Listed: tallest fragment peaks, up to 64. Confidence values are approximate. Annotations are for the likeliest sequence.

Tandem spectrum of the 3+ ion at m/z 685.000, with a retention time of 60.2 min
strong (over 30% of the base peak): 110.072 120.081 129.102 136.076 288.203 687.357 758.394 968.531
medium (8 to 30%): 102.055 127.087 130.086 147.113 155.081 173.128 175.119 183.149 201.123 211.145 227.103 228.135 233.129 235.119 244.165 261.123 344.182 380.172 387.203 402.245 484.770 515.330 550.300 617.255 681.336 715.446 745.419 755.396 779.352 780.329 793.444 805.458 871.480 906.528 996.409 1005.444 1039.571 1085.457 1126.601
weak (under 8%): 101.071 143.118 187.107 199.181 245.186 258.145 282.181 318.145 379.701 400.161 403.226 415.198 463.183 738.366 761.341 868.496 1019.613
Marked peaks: 110.072: H immonium, 120.081: F immonium, 127.087: int PG-CO, 136.076: Y immonium, 155.081: int PG, 175.119: y1, 183.149: int PL-CO, 211.145: int PL, 233.129: a2, 261.123: b2, 282.181: int APL, 288.203: y2, 318.145: b3, 344.182: y5²⁺, 379.701: y6²⁺, 387.203: a4, 400.161: int HFD, 403.226: y3, 415.198: b4, 463.183: int PYSD, 484.770: y8²⁺, 550.300: y4, 617.255: int PGPYSD, 681.336: int PLAHFD, 687.357: y5, 738.366: y13²⁺, 758.394: y6, 871.480: y7, 968.531: y8, 996.409: b9-H2O, 1039.571: y9, 1085.457: b10, 1126.601: y10
Possible peptides:
1) YPGPYSDFSAPLAHFDLR - near certain, 99%
Elemental formula: C97H133N23O27
Precursor neutral mass: 2051.978 Da
Residues the ladder does not order: Y1-P2, S6-F8

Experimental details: The sample was digested using trypsin. Analysis was carried out on Q Exactive HF-X.